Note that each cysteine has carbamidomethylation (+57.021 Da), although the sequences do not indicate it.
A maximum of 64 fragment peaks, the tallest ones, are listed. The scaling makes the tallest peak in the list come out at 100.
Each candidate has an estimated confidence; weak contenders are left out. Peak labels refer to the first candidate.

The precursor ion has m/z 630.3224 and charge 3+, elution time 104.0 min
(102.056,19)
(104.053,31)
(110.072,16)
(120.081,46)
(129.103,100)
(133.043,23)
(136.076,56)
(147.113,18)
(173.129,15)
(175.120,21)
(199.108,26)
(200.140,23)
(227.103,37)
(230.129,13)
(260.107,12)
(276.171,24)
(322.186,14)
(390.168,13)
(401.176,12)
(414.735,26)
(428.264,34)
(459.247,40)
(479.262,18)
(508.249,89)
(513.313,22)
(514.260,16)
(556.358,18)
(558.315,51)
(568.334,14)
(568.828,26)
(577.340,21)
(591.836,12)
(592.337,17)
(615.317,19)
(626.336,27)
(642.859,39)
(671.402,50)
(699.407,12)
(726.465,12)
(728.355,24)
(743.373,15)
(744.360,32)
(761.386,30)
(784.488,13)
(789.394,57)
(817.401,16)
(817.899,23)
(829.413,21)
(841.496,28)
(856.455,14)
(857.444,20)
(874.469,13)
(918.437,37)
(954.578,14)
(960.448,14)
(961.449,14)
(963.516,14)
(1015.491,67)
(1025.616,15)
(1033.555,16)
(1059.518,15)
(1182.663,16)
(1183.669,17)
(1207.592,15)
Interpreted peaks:
ion	m/z
y1 +K	147.113
y4 +NFA	479.262
y5 +F	626.336
y6 +Y	789.394
y7 +E	918.437
y8 +P	1015.491
y8 2+	508.249
b6	761.386
b7 +I	874.469
y1-H2O	129.103
y2-H2O	200.140
b5-NH3	615.317
b6-H2O	743.373
b6-NH3	744.360
b7-H2O	856.455
b7-NH3	857.444
internal PEY	390.168
E immonium	102.056
F immonium	120.081
Y immonium	136.076
Suggested sequence: QDFKIEIPEYFNFAK
Certainty: very high, 99%
Not ruled out: none in contention
Molecular formula: C91H129N19O25; Monoisotopic mass: 1887.9407 Da; Mass error: +2.5 ppm; Share of listed intensity explained: 43%; Bonds covered: 7 of 14; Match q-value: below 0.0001; Residues whose order the peaks leave open: Q1-E6, N12-A14
Looks chimeric with: KLVQTTYECLMQAIDAVKPGVR (4+), giving y1 175.120, y4 428.264, y5 556.358, y7 726.465, y8 841.496, y9 954.578, b8 963.516, y10 1025.616

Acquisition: Sample species: Mus musculus. Sample details: genotype: wild type; health: healthy. The peptides result from digestion with trypsin. The spectra come from Q Exactive HF-X, and fragmentation was by HCD.